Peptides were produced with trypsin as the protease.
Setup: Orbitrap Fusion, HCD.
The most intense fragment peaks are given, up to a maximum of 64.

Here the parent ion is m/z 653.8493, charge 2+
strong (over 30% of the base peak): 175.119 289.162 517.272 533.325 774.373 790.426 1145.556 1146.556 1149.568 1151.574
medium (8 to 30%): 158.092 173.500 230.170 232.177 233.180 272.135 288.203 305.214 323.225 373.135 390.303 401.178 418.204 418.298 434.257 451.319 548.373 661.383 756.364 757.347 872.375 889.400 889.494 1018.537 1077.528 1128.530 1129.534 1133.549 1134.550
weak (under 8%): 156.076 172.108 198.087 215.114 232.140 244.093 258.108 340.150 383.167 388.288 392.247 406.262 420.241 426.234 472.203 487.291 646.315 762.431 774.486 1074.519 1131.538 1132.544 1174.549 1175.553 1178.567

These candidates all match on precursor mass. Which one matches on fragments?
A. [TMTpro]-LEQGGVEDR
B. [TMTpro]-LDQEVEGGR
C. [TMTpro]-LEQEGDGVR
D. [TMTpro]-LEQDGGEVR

B

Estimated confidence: 99%
Peak assignments: 175.119 is y(1), 232.140 is y(2), 289.162 is y(3), 418.204 is y(4), 517.272 is y(5), 646.315 is y(6), 774.373 is y(7), 889.400 is y(8), 418.298 is b(1), 533.325 is b(2), 661.383 is b(3), 790.426 is b(4), 889.494 is b(5), 1018.537 is b(6), 158.092 is y(1)-NH3, 215.114 is y(2)-NH3, 272.135 is y(3)-NH3, 401.178 is y(4)-NH3, 756.364 is y(7)-H2O, 757.347 is y(7)-NH3, 872.375 is y(8)-NH3, 390.303 is a(1), 762.431 is a(4), 244.093 is int(DQ), 258.108 is int(QE), 373.135 is int(DQE), 472.203 is int(DQEV), 305.214 is tag ion